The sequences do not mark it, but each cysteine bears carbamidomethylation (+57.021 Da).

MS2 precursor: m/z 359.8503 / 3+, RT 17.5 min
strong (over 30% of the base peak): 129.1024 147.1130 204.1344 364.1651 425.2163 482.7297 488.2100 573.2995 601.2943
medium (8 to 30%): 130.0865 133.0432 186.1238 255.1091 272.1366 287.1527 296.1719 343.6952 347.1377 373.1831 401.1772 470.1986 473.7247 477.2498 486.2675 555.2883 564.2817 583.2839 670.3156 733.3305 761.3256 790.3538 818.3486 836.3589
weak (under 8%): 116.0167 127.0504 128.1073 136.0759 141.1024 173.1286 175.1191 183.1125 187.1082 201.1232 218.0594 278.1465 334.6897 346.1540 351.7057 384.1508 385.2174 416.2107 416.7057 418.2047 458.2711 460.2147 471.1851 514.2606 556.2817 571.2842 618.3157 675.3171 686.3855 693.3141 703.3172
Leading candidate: LDRESLCGK (prob. 99%)
Modified residues: only the fixed ones
Theoretical neutral mass: 1076.5284 Da
Precursor error: +0.6 ppm
Observed mass: 1076.529 Da
Order taken from the database: none
Annotated peaks: y1-H2O 129.1024 | y1-NH3 130.0865 | immonium C(cam) 133.0432 | y1 147.1130 | y2-H2O 186.1238 | y2-NH3 187.1082 | a2 201.1232 | y2 204.1344 | internal-CG 218.0594 | internal-DR 272.1366 | y3-H2O 346.1540 | y3-NH3 347.1377 | y3 364.1651 | internal-RES 373.1831 | b3 385.2174 | internal-DRE 401.1772 | y7-H2O²⁺ 416.2107 | y7-NH3²⁺ 416.7057 | y7²⁺ 425.2163 | y8-H2O²⁺ 473.7247 | y4 477.2498 | y8²⁺ 482.7297 | a4 486.2675 | internal-DRES 488.2100 | b4 514.2606 | y5 564.2817 | a5 573.2995 | b5-H2O 583.2839 | b5 601.2943 | y6-H2O 675.3171

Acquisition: Experimental condition: run type: standard. Peptide fragmentation: HCD. Sample: chemically synthesised peptides.